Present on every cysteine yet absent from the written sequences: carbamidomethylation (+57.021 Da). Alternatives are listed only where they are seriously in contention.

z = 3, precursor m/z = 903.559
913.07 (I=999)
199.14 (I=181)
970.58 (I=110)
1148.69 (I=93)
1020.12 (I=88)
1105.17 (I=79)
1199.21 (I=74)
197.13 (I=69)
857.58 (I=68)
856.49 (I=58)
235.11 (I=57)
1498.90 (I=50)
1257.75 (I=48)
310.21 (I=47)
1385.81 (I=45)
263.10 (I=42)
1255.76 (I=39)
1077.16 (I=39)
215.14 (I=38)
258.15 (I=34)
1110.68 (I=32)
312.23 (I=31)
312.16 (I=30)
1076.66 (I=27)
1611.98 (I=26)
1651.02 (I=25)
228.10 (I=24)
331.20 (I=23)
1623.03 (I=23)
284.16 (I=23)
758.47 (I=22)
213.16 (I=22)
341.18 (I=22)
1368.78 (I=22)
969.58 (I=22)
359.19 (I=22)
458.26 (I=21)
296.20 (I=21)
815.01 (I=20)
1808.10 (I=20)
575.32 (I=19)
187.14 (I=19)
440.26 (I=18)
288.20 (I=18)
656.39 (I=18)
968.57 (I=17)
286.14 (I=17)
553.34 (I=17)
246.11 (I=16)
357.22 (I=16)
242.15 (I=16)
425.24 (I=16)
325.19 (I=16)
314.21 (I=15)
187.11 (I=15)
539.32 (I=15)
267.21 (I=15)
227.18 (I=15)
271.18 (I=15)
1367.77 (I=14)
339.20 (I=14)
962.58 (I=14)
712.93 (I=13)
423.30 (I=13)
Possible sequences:
- VVLTSGLVDPVILQFNRPFVLIIR	90%
Molecular formula: C129H214N32O31; Monoisotopic mass: 2707.6153 Da; Matched intensity: 83%; Bond coverage: 12 of 23; Stretches of unproven order: P10-V11, L13-R17, P18-I22, I23-R24
Explained peaks:
913.07 (I=999) "y15^2"
199.14 (I=181) "b2"
970.58 (I=110) "y16^2"
1148.69 (I=93) "y20^2"
1020.12 (I=88) "y17^2"
1105.17 (I=79) "y19^2"
1199.21 (I=74) "y21^2"
197.13 (I=69) "int(PV)"
857.58 (I=68) "y7"
856.49 (I=58) "unknown"
235.11 (I=57) "unknown"
1498.90 (I=50) "y12-17"
1257.75 (I=48) "y10-17"
310.21 (I=47) "int(PVI)"
1385.81 (I=45) "y11-17"
263.10 (I=42) "unknown"
1255.76 (I=39) "y22^2"
1077.16 (I=39) "y18^2+i"
215.14 (I=38) "int(LT)"
258.15 (I=34) "int(SGL)"
1110.68 (I=32) "y9-17"
312.23 (I=31) "b3"
312.16 (I=30) "int(VDP)"
1076.66 (I=27) "y18^2"
1611.98 (I=26) "y13-17"
1651.02 (I=25) "unknown"
228.10 (I=24) "int(TSG-18)"
331.20 (I=23) "unknown"
1623.03 (I=23) "unknown"
284.16 (I=23) "unknown"
758.47 (I=22) "y12^2"
213.16 (I=22) "int(VL)"
341.18 (I=22) "unknown"
1368.78 (I=22) "unknown"
969.58 (I=22) "unknown"
359.19 (I=22) "int(LTSG)"
458.26 (I=21) "unknown"
296.20 (I=21) "int(VLT-18)"
815.01 (I=20) "y13^2"
1808.10 (I=20) "y15-17"
575.32 (I=19) "unknown"
187.14 (I=19) "int(LT-28)"
440.26 (I=18) "unknown"
288.20 (I=18) "y2"
656.39 (I=18) "unknown"
968.57 (I=17) "unknown"
286.14 (I=17) "unknown"
553.34 (I=17) "unknown"
246.11 (I=16) "int(TSG)"
357.22 (I=16) "int(SGLV)"
242.15 (I=16) "int(LQ)"
425.24 (I=16) "int(LVDP)"
325.19 (I=16) "unknown"
314.21 (I=15) "int(VLT)"
187.11 (I=15) "unknown"
539.32 (I=15) "b6-18"
267.21 (I=15) "unknown"
227.18 (I=15) "int(IL)"
271.18 (I=15) "y2-17"
1367.77 (I=14) "unknown"
339.20 (I=14) "unknown"
962.58 (I=14) "unknown"
712.93 (I=13) "unknown"
423.30 (I=13) "int(PVIL)"

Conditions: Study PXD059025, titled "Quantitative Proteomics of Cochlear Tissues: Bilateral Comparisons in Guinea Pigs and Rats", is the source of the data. Species listed for the study: Rattus norvegicus and Cavia porcellus. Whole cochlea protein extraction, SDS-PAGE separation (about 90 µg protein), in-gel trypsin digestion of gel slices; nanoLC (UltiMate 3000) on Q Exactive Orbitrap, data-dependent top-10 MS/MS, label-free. Conditions of this sample: run type: fraction series; material: cochlea (whole tissue); health: healthy; extract: SDS-PAGE in-gel trypsin digest; fraction: gel slice 4. enzyme=trypsin. Fragmentation was carried out by HCD, with Q Exactive as the instrument.